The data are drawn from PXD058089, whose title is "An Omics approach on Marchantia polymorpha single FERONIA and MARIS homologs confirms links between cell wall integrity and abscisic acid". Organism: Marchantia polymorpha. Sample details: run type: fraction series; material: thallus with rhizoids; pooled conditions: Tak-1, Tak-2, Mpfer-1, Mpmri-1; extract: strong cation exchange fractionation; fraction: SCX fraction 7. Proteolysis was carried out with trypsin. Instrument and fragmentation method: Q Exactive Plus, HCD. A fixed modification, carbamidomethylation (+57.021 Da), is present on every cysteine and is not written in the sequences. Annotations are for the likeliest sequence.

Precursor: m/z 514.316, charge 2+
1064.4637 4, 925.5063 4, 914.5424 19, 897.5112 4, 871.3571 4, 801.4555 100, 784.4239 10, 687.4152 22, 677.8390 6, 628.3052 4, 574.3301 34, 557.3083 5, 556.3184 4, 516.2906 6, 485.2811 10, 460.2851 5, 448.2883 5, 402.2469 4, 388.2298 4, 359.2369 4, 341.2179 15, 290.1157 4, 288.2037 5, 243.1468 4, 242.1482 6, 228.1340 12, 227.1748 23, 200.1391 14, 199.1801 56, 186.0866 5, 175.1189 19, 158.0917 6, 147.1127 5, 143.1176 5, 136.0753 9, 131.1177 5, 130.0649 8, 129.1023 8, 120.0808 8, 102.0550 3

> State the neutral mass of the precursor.
The calculation (m/z − 1.00728) × 2 returns 1026.617 Da.

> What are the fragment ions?
175.12	y1 +R
288.20	y2 +L
359.24	y3 +A
460.29	y4 +T
574.33	y5 +N
687.42	y6 +I
801.46	y7 +N
914.54	y8 +L
227.17	b2 +IL
341.22	b3 +N
158.09	y1-NH3
556.32	y5-H2O
557.31	y5-NH3
784.42	y7-NH3
897.51	y8-NH3
199.18	a2
200.14	int(LN-CO)
228.13	int(LN)

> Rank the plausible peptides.
ILNINTALR, almost certain